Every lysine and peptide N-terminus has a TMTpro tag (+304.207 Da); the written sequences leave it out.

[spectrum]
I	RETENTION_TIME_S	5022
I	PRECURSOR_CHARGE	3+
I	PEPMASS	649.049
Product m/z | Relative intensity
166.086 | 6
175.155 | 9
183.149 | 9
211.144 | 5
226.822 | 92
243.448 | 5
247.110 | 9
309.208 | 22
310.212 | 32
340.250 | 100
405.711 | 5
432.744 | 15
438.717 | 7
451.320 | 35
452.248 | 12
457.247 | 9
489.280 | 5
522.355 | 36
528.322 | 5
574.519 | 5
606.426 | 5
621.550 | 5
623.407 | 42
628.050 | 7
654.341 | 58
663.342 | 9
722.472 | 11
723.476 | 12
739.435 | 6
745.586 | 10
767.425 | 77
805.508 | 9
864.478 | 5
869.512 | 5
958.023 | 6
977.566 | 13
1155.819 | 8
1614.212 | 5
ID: FSDIPIVM(ox)VTAK
Probability: 0.99
Modified residues: oxidation on M8 | Cleavages seen: 9 of 11 | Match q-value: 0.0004 | Neutral mass: 1944.125 Da | Residues whose order the peaks leave open: F1-D3
Peak assignments: 767.425 = b(4); 654.341 = b(3); 623.407 = y(3); 522.355 = y(2); 451.320 = y(1); 310.212 = PIV internal; 977.566 = b(6); 722.472 = y(4); 457.247 = PIVM(ox) internal; 805.508 = y(5)-64; 739.435 = a(4); 869.512 = y(5); 864.478 = b(5)

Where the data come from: The protease here was trypsin. MS/MS acquired on Orbitrap Fusion Lumos.